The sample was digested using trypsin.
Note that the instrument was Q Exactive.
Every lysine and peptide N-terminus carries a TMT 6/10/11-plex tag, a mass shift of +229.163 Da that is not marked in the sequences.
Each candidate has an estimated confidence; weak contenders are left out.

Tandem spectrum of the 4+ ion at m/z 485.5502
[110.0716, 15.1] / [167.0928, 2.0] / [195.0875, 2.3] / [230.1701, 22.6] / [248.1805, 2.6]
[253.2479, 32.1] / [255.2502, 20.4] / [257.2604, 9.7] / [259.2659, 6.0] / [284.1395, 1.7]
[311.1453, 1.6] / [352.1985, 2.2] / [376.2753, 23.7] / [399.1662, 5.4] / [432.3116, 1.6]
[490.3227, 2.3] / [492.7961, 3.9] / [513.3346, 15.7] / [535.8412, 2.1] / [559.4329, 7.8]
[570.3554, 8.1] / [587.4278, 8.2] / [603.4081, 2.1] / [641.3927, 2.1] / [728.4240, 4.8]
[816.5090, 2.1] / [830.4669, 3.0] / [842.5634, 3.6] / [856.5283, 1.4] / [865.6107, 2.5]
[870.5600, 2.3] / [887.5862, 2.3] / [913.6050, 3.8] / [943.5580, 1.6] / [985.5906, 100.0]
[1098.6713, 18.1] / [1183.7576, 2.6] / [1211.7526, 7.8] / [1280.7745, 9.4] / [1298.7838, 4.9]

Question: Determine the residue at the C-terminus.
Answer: Lysine, written K.

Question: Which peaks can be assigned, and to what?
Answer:
y1 376.2753
y2 513.3346
y3 570.3554
y4 641.3927
y5 728.4240
b1 587.4278
b3 870.5600
b4 985.5906
b5 1098.6713
b6 1211.7526
b7 1298.7838
b7-H2O 1280.7745
a1 559.4329
a3 842.5634
a6 1183.7576
int GH-CO 167.0928
int GH 195.0875
int PW 284.1395
int PWD 399.1662
imm. H 110.0716
whole tag 230.1701

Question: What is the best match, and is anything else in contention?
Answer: KPWDLLSAGHK [near certain]

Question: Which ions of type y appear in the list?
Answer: y1, y2, y3, y4 and y5.

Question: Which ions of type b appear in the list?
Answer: b1, b3, b4, b5, b6 and b7.

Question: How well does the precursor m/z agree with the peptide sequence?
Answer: The mass error is +3.0 ppm, as the calculated m/z is 485.5488.